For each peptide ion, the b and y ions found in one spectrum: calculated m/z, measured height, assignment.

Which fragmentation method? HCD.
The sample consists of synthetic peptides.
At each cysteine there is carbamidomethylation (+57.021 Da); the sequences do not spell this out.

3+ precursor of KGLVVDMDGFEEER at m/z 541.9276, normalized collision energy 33
175.119 379 y1+
186.124 24 b2+
281.627 7 y4++
299.208 72 b3+
304.162 341 y2+
306.689 7 b6++
355.161 78 y5++
372.210 8 b7++
383.672 6 y6++
398.276 351 b4+
429.723 12 b8++
433.204 512 y3+
497.345 256 b5+
562.247 999 y4+
612.372 544 b6+
709.315 138 y5+
743.412 115 b7+
748.340 15 y13++
766.337 305 y6+
858.439 66 b8+
881.364 165 y7+
915.460 141 b9+
1012.404 13 y8+
1062.529 21 b10+
1127.431 7 y9+

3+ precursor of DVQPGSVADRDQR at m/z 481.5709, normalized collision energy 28
175.119 9 y1+
215.103 122 b2+
287.656 13 y4++
303.178 266 y2+
343.161 49 b3+
345.170 5 y5++
380.688 48 y6++
418.204 5 y3+
430.223 31 y7++
473.739 11 y8++
502.249 96 y9++
550.776 999 y10++
574.306 18 y4+
614.805 219 y11++

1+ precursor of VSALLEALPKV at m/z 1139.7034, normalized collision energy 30
246.181 152 y2+
258.145 109 b3+
343.234 999 y3+
371.229 279 b4+
456.318 399 y4+
484.313 199 b5+
527.355 287 y5+
613.356 324 b6+
656.398 348 y6+
684.393 906 b7+
769.482 115 y7+
797.477 243 b8+
882.566 20 y8+
953.603 21 y9+
1040.635 61 y10+

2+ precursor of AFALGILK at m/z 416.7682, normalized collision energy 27
147.113 49 y1+
219.113 364 b2+
260.197 149 y2+
272.197 3 y5++
290.150 105 b3+
307.715 3 y6++
373.281 19 y3+
381.250 54 y7++
403.234 2 b4+
430.302 176 y4+
460.255 8 b5+
543.386 247 y5+
573.340 4 b6+
614.424 999 y6+
761.492 88 y7+

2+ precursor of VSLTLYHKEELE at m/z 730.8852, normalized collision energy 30
148.060 426 y1+
187.108 859 b2+
261.145 539 y2+
300.192 258 b3+
401.239 323 b4+
474.227 124 y7++
514.324 143 b5+
530.769 157 y8++
536.295 119 b9++
581.293 459 y9++
600.817 397 b10++
637.835 262 y10++
647.325 814 y5+
657.359 303 b11++
681.351 492 y11++
784.384 999 y6+
814.446 143 b7+
942.541 109 b8+
947.447 965 y7+
1060.531 532 y8+
1071.583 132 b9+
1161.579 582 y9+
1200.626 289 b10+
1274.663 163 y10+
1313.710 59 b11+
1361.695 88 y11+

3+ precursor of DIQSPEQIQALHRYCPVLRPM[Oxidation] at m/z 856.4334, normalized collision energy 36
166.053 172 y1+
229.118 703 b2+
263.106 254 y2+
357.177 725 b3+
444.209 210 b4+
604.307 155 y9++
672.837 203 y10++
728.412 145 y6+
729.379 134 y11++
764.897 379 y12++
828.927 549 y13++
885.469 399 y14++
888.443 67 y7+
949.498 300 y15++
1014.019 185 y16++
1051.506 69 y8+
1062.546 999 y17++
1075.047 538 b18++
1106.062 617 y18++
1153.097 73 b19++
1170.091 114 y19++

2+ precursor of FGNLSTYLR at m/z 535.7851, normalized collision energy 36
175.119 183 y1+
205.097 264 b2+
288.203 50 y2+
319.140 410 b3+
451.266 94 y3+
552.314 297 y4+
639.346 999 y5+
752.430 318 y6+
866.473 240 y7+
923.495 468 y8+

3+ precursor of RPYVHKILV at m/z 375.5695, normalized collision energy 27
118.086 589 y1+
231.170 93 y2+
254.161 143 b2+
305.208 152 y5++
391.227 665 b6++
417.224 504 b3+
447.769 999 b7++
472.349 125 y4+
484.800 25 y8++
504.311 567 b8++
516.293 298 b4+
609.408 160 y5+
653.352 252 b5+
781.447 91 b6+
894.531 25 b7+

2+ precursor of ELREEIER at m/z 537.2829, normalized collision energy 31
175.119 380 y1+
243.134 19 b2+
304.162 53 y2+
329.164 5 b5++
399.235 35 b3+
416.220 37 y6++
417.246 128 y3+
450.227 4 b7++
472.762 952 y7++
528.278 999 b4+
546.288 92 y4+
657.320 143 b5+
675.331 136 y5+
770.404 87 b6+
899.447 176 b7+

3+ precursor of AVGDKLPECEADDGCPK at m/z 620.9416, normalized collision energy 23
147.113 1 y1+
171.113 192 b2+
228.134 13 b3+
244.166 25 y2+
341.200 2 b7++
343.161 7 b4+
346.139 3 y6++
381.658 10 y7++
404.196 4 y3+
405.721 9 b8++
446.179 4 y8++
461.218 31 y4+
471.256 10 b5+
485.737 21 b9++
526.195 42 y9++
550.258 53 b10++
576.245 40 y5+
584.340 37 b6+
585.777 25 b11++
639.242 45 y11++
643.290 7 b12++
681.393 1 b7+
691.272 96 y6+
695.784 15 y12++
700.804 5 b13++
729.314 3 b14++
759.832 22 y13++
762.309 98 y7+
809.330 5 b15++
810.436 37 b8+
817.345 27 y14++
845.856 999 y15++
891.351 44 y8+
895.390 16 y16++
970.466 13 b9+
1051.382 16 y9+
1099.509 7 b10+
1180.425 1 y10+
1277.477 44 y11+
1390.561 3 y12+

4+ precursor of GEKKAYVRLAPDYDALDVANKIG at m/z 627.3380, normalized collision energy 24
189.123 88 y2+
301.187 52 y6++
431.261 105 y4+
502.298 322 y5+
536.279 361 b14+++
559.958 213 b15+++
601.367 164 y6+
635.995 213 b17+++
664.870 151 b12++
669.018 61 b18+++
692.697 54 b19+++
716.394 412 y7+
746.401 108 b13++
773.409 113 b21+++
803.915 516 b14++
811.104 62 b22+++
829.478 60 y8+
839.433 999 b15++
895.975 124 b16++
953.489 619 b17++
1003.023 93 b18++
1038.542 82 b19++
1095.563 156 b20++
1096.589 92 y20++

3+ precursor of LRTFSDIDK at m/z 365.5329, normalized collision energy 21
147.113 255 y1+
186.124 10 b3++
188.116 81 y3++
259.658 43 b4++
262.140 725 y2+
270.192 225 b2+
289.145 159 y5++
303.174 208 b5++
360.687 82 b6++
371.240 404 b3+
375.224 735 y3+
490.251 999 y4+
491.254 527 y8++
518.309 809 b4+
577.283 992 y5+
605.341 196 b5+
720.367 357 b6+
724.351 18 y6+

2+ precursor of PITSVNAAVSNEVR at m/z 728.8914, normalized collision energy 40
175.119 999 y1+
211.144 665 b2+
274.187 217 y2+
312.192 127 b3+
399.224 111 b4+
604.305 146 y5+
703.373 157 y6+
774.410 263 y7+
845.448 202 y8+
959.490 419 y9+
1058.559 173 y10+
1145.591 196 y11+
1246.639 353 y12+